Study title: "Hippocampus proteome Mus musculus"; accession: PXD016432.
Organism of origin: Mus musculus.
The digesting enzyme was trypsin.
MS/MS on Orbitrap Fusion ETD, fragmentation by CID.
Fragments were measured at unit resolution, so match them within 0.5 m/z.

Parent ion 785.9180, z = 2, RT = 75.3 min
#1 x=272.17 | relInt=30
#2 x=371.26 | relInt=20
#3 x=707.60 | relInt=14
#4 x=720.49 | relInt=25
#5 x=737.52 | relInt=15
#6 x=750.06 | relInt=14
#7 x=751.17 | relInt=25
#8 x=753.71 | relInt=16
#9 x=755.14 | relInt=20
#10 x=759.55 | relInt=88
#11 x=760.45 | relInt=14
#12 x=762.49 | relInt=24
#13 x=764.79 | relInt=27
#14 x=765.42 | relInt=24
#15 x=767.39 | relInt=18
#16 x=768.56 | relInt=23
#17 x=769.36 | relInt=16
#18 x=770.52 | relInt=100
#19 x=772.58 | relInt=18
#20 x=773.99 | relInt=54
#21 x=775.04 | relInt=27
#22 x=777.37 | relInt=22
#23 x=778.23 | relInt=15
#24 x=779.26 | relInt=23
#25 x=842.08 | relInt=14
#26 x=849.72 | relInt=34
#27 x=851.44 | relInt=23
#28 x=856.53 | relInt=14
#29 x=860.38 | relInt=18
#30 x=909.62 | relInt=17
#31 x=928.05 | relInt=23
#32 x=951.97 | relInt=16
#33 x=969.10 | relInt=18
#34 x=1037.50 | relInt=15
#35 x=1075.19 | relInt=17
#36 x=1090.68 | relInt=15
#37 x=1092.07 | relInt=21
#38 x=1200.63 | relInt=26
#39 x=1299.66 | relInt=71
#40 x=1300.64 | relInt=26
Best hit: (+43.01)-LLIYSFAGEYVPR (prob. 40%)
Measured neutral mass: 1569.821 Da
Labelled peaks:
1299.66 → b11
272.17 → y2
1300.64 → b11 isotope
1200.63 → b10
720.49 → y6
762.49 → b6-H2O
851.44 → b7
371.26 → y3
1037.50 → b9